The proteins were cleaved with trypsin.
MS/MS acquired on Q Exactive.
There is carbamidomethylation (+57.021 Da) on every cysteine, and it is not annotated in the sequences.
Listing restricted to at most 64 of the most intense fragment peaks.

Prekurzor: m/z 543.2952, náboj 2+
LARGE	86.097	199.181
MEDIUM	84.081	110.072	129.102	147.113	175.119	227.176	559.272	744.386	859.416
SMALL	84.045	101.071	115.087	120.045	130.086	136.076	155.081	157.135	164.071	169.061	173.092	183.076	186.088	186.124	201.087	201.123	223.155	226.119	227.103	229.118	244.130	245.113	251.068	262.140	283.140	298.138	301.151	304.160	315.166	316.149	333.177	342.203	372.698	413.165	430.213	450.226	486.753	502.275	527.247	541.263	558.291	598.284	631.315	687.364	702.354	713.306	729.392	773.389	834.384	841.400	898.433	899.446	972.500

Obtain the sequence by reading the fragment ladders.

Precursor: m/z 543.2952; charge: 2+; neutral mass: 1084.576 Da.

For the y series, read from the C-terminus and start from water plus a proton (19.018):
y1 147.113: +128.095 = K
y2 262.140: +115.027 = a mass that would fit D
y3 333.177: +71.037 = A
y5 559.272: +226.095 = a gap (could be E + P, in either order)
y6 687.364: +128.092 = K
y7 744.386: +57.022 = G
y8 859.416: +115.030 = D
y9 972.500: +113.084 = L/I
What remains between the final y ion and the whole peptide (MH+)? 113.08 = L/I

b series, reading in from the N-terminus, initial value a proton (1.007):
b2 227.176: +226.169 = a mass that would fit L/I + L/I
b3 342.203: +115.027 = D

Result: LLDGK[226.095 Da]A[115.027 Da]K, incomplete where a mass is shown. L = Leu or Ile.

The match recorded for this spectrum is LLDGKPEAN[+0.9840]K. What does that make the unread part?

226.095: PE, 226.095 by calculation
115.027: N[+0.9840], 115.027 by calculation
The whole peptide comes to 1084.576 Da, against 1084.576 measured.

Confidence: very high, 99%
Peak assignments: 147.113 y1; 262.140 y2; 333.177 y3; 559.272 y5; 687.364 y6; 744.386 y7; 372.698 y7^2; 859.416 y8; 430.213 y8^2; 972.500 y9; 486.753 y9^2; 227.176 b2; 342.203 b3; 129.102 y1-H2O; 130.086 y1-NH3; 244.130 y2-H2O; 245.113 y2-NH3; 315.166 y3-H2O; 316.149 y3-NH3; 541.263 y5-H2O; 841.400 y8-H2O; 199.181 a2; 173.092 internal-EA-CO; 183.076 internal-EA-H2O; 186.124 internal-GK; 201.087 internal-EA; 201.123 internal-LD-CO; 227.103 internal-PE; 229.118 internal-LD; 298.138 internal-PEA; 301.151 internal-DGK; 413.165 internal-PEAN[+0.9840]; 84.045 E-H2O immonium; 84.081 K-NH3 immonium; 86.097 L/I immonium